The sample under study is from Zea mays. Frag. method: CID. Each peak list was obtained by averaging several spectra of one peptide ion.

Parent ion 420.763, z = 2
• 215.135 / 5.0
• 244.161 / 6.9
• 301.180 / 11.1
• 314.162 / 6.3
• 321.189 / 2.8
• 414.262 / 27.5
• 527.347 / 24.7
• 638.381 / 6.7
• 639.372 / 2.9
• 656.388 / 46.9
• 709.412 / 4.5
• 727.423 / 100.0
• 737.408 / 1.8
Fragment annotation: y2+ +PK at 244.161 | y3+ +G at 301.180 | y4+ +L at 414.262 | y5+ +I at 527.347 | y6+ +E at 656.388 | y7+ +A at 727.423 | b3+ +LAE at 314.162 | y6-H2O+ at 638.381 | y6-NH3+ at 639.372 | y7-H2O+ at 709.412
Hits:
- LAEILGPK [0.99]
Chemical formula: C39H69N9O11 | Monoisotopic mass: 839.5117 Da | Bond coverage: 6 of 7 | Stretches of unproven order: P7-K8